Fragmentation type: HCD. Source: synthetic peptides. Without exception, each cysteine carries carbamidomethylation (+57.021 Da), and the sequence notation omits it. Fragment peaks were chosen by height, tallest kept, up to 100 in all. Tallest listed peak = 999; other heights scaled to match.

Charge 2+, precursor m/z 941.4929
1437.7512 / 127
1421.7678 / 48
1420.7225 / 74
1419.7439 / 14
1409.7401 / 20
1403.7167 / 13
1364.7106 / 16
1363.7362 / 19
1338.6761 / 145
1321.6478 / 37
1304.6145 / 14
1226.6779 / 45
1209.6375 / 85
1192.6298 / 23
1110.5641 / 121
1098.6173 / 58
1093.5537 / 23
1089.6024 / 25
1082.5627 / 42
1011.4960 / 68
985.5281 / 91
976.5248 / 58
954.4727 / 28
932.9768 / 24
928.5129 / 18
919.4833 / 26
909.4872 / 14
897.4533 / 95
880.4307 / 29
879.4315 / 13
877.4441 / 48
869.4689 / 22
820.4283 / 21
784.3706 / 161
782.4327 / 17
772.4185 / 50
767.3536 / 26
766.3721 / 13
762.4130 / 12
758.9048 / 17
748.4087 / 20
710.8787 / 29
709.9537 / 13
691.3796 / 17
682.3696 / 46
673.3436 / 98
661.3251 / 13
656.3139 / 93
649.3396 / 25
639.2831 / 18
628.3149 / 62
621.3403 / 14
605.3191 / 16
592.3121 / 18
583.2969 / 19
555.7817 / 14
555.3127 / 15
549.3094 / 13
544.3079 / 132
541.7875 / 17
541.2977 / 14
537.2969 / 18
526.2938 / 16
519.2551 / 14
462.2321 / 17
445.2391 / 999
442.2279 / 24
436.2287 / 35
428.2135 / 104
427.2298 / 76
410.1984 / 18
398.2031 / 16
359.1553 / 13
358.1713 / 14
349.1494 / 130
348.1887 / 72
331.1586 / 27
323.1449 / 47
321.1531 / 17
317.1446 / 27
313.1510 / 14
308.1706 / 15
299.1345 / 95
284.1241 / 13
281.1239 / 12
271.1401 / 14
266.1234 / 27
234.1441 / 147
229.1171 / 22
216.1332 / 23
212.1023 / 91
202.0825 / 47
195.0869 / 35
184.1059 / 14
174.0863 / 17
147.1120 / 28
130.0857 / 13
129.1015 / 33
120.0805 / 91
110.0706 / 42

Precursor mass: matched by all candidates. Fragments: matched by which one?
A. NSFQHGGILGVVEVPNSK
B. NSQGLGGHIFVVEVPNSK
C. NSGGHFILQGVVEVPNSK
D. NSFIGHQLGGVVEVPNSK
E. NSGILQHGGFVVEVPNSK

Answer: D

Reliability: near certain
Annotation: 110.0706: imm H; 120.0805: imm F; 129.1015: y(1)-H2O+; 130.0857: y(1)-NH3+; 147.1120: y(1)+; 174.0863: a(2)+; 184.1059: int(PN-CO); 195.0869: int(GH); 202.0825: b(2)+; 212.1023: int(PN); 216.1332: y(2)-H2O+; 229.1171: int(VE); 234.1441: y(2)+; 266.1234: int(HQ); 281.1239: int(PNS-H2O); 299.1345: int(PNS); 308.1706: int(IGH); 321.1531: a(3)+; 323.1449: int(GHQ); 331.1586: y(3)-NH3+; 348.1887: y(3)+; 349.1494: b(3)+; 398.2031: int(VPNS); 427.2298: y(4)-H2O+; 428.2135: y(4)-NH3+; 436.2287: int(IGHQ); 445.2391: y(4)+; 462.2321: b(4)+; 519.2551: b(5)+; 526.2938: y(5)-H2O+; 541.2977: y(11)-NH3++; 544.3079: y(5)+; 555.7817: b(11)++; 605.3191: b(12)++; 628.3149: a(6)+; 639.2831: b(6)-NH3+; 656.3139: b(6)+; 661.3251: b(13)-NH3++; 673.3436: y(6)+; 682.3696: y(13)++; 710.8787: y(14)++; 758.9048: b(15)-H2O++; 766.3721: b(7)-H2O+; 767.3536: b(7)-NH3+; 772.4185: y(7)+; 784.3706: b(7)+; 879.4315: b(8)-H2O+; 880.4307: b(8)-NH3+; 897.4533: b(8)+; 928.5129: y(9)+; 932.9768: precursor-NH3++; 954.4727: b(9)+; 985.5281: y(10)+; 1011.4960: b(10)+; 1093.5537: b(11)-NH3+; 1098.6173: y(11)+; 1110.5641: b(11)+; 1209.6375: b(12)+; 1226.6779: y(12)+; 1321.6478: b(13)-NH3+; 1338.6761: b(13)+; 1363.7362: y(13)+; 1403.7167: y(14)-NH3+; 1409.7401: a(14)+; 1419.7439: b(14)-H2O+; 1420.7225: b(14)-NH3+; 1437.7512: b(14)+